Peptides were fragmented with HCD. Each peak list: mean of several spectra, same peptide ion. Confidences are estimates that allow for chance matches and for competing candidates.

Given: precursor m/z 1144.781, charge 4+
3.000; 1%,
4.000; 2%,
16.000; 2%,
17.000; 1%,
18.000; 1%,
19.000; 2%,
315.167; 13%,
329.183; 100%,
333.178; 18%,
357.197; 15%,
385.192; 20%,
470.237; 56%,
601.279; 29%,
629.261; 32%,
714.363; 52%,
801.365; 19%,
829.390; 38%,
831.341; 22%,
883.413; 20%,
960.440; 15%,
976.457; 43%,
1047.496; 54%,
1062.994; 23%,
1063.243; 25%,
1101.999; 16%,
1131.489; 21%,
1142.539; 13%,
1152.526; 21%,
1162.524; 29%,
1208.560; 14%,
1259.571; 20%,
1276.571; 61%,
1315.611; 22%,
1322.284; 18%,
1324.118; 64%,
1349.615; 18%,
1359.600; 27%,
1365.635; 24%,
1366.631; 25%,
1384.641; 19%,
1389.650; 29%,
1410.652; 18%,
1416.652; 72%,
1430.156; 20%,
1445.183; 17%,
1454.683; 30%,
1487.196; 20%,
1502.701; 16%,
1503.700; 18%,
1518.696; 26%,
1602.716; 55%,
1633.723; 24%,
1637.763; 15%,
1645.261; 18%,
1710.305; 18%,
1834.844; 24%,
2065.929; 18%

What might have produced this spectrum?
1) SQLPGMVEDAMKGDIDLEPFVTHTMSLDEINDAFDLMHEGK (prob. 99%)

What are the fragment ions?
315.17 y3-H2O, 329.18 b3, 333.18 y3, 385.19 internal PGMV, 470.24 y4, 601.28 y5, 629.26 internal PGMVED, 714.36 y6, 829.39 y7, 976.46 y8, 1047.50 y9, 1102.00 y19^2+, 1152.53 y20^2+, 1162.52 y10, 1276.57 y11, 1315.61 y23-NH3^2+, 1324.12 y23^2+, 1389.65 y12, 1416.65 y38^3+, 1445.18 y25^2+, 1502.70 y26^2+, 1518.70 y13, 1633.72 y14, 1645.26 y29^2+, 2065.93 y18

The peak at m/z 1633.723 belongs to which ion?
Peak m/z 1633.723 -> y14: the last 14 residues (DEINDAFDLMHEGK), charge 1+.

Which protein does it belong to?
S-(hydroxymethyl)glutathione dehydrogenase (frmA, P25437), residues 321 to 361.